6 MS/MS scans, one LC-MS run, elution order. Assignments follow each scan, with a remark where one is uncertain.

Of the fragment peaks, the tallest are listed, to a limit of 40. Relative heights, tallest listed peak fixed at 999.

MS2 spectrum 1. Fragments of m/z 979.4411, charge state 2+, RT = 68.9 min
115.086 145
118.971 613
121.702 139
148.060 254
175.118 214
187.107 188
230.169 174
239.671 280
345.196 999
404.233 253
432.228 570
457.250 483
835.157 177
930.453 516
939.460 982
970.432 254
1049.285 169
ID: [+229.1629]-DSPYAEINNST[+79.9663]PANR - toss-up or [+229.1629]-DSPY[+79.9663]AEINNSTPANR - toss-up or [+229.1629]-DSPYAEINNS[+79.9663]TPANR - long shot
These differ only in where the modification sits.
Peaks accounted for for the first candidate:
- 175.118: y1
- 230.169: tag ion
- 345.196: b1
- 404.233: a2
- 432.228: b2
- 457.250: y4
- 930.453: precursor-H3PO4(2+)
- 970.432: precursor-H2O(2+)

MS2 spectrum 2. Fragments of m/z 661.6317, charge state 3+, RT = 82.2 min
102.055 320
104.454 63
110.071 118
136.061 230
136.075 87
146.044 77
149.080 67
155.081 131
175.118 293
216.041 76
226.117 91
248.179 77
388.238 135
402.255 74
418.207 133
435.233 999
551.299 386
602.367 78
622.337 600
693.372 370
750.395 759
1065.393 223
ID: [+229.1629]-ASYAAGPASNY[+79.9663]ADPYR - very likely
PTMs: a TMT 6/10/11-plex tag on the N-terminus and phosphorylation on Y11
Backbone bonds with an ion: 8 of 15
Peaks accounted for:
- 136.075: immonium Y
- 155.081: int(GP)
- 175.118: y1
- 216.041: immonium Y(ph)
- 226.117: int(AGP)
- 388.238: b2
- 418.207: y3-NH3
- 435.233: y3
- 551.299: b3
- 622.337: b4
- 693.372: b5
- 750.395: b6
- 1065.393: y8

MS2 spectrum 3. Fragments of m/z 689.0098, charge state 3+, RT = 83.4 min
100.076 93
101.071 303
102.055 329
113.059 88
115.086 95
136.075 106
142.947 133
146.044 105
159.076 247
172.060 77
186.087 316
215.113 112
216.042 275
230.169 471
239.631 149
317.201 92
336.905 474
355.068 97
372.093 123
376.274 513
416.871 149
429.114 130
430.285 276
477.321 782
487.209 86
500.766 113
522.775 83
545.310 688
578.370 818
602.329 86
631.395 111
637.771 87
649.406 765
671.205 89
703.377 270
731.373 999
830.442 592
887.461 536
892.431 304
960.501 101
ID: [+229.1629]-SLDGEVGTGQY[+79.9663]ATTK[+229.1629] - near certain
PTMs: a TMT 6/10/11-plex tag on the N-terminus, phosphorylation on Y11 and a TMT 6/10/11-plex tag on K15
Backbone bonds with an ion: 12 of 14
Peaks accounted for:
- 101.071: immonium Q
- 102.055: immonium E
- 136.075: immonium Y
- 159.076: int(GT)
- 186.087: int(GQ)
- 216.042: immonium Y(ph)
- 230.169: tag ion
- 317.201: b1
- 372.093: int(QY[+79.9663])
- 376.274: y1
- 429.114: int(GQY[+79.9663])
- 430.285: b2
- 477.321: y2
- 545.310: b3
- 578.370: y3
- 602.329: b4
- 631.395: y4-H2O
- 649.406: y4
- 703.377: a5
- 731.373: b5
- 830.442: b6
- 887.461: b7
- 892.431: y5

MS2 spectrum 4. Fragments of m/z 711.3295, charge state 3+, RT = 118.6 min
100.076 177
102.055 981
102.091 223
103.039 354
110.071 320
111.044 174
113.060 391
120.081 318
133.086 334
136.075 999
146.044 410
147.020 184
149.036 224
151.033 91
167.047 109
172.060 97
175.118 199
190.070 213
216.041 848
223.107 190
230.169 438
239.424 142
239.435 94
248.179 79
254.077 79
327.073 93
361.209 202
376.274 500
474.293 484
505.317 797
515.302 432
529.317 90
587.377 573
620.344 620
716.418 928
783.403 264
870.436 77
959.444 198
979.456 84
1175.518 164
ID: [+229.1629]-MLLEY[+79.9663]TDSSYDEK[+229.1629] - near certain
PTMs: a TMT 6/10/11-plex tag on the N-terminus, phosphorylation on Y5 and a TMT 6/10/11-plex tag on K13
Backbone bonds with an ion: 11 of 12
Peaks accounted for:
- 102.055: immonium E
- 136.075: immonium Y
- 216.041: immonium Y(ph)
- 230.169: tag ion
- 361.209: b1
- 376.274: y1
- 474.293: b2
- 505.317: y2
- 587.377: b3
- 620.344: y3
- 716.418: b4
- 783.403: y4
- 870.436: y5
- 959.444: b5
- 1175.518: b7

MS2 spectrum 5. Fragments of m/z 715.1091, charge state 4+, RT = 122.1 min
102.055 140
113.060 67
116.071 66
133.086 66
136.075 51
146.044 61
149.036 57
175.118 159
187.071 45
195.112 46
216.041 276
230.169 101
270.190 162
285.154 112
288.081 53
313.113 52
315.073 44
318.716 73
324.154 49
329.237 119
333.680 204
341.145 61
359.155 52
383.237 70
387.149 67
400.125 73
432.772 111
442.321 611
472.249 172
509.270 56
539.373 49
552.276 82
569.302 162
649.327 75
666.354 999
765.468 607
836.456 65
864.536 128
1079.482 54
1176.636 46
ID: [+229.1629]-VLPPEVADGSVVDDGVY[+79.9663]AVPPPAER - very likely
PTMs: a TMT 6/10/11-plex tag on the N-terminus and phosphorylation on Y17
Backbone bonds with an ion: 11 of 24
Peaks accounted for:
- 102.055: immonium E
- 136.075: immonium Y
- 175.118: y1
- 187.071: int(AD)
- 195.112: int(PP)
- 216.041: immonium Y(ph)
- 230.169: tag ion
- 285.154: y5(2+)
- 288.081: int(DDG)
- 315.073: int(Y[+79.9663]A)
- 324.154: int(PPE)
- 329.237: b1
- 333.680: y6(2+)
- 359.155: int(DGSV)
- 387.149: int(VDDG)
- 400.125: int(GVY[+79.9663])
- 442.321: b2
- 472.249: y4
- 539.373: b3
- 552.276: y5-NH3
- 569.302: y5
- 649.327: y6-NH3
- 666.354: y6
- 765.468: b5
- 836.456: y8
- 864.536: b6
- 1079.482: y9
- 1176.636: b10-H2O

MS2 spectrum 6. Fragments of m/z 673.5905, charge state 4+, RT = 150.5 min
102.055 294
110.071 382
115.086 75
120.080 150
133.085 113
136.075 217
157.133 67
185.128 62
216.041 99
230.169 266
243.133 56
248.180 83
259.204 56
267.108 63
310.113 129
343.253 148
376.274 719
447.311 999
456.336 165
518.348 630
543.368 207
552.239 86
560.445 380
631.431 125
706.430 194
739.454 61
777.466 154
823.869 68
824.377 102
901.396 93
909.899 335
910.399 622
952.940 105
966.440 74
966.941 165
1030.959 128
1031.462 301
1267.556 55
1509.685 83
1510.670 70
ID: [+229.1629]-LLSYASY[+79.9663]C[+57.0215]IEHGDLELAAK[+229.1629] - near certain
PTMs: a TMT 6/10/11-plex tag on the N-terminus, phosphorylation on Y7, carbamidomethylation on C8 and a TMT 6/10/11-plex tag on K19
Backbone bonds with an ion: 14 of 18
Peaks accounted for:
- 102.055: immonium E
- 110.071: immonium H
- 136.075: immonium Y
- 157.133: int(LA-CO)
- 185.128: int(LA)
- 216.041: immonium Y(ph)
- 230.169: tag ion
- 243.133: int(IE)
- 267.108: int(EH)
- 310.113: int(HGD)
- 343.253: b1
- 376.274: y1
- 447.311: y2
- 456.336: b2
- 518.348: y3
- 543.368: b3
- 631.431: y4
- 706.430: b4
- 777.466: b5
- 823.869: b11(2+)
- 824.377: b11(2+)+i
- 909.899: b13(2+)
- 910.399: b13(2+)+i
- 966.440: b14(2+)
- 966.941: b14(2+)+i
- 1030.959: b15(2+)
- 1031.462: b15(2+)+i
- 1267.556: b8
- 1509.685: b10

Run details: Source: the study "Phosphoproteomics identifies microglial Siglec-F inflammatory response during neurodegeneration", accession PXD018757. Biological source: Mus musculus. Recorded for this sample: method: TMT labelled, phosphopeptide enrichment, LC-MS/MS; extract: phosphotyrosine enrichment. Proteins were digested with trypsin. Ion dissociation was performed by HCD.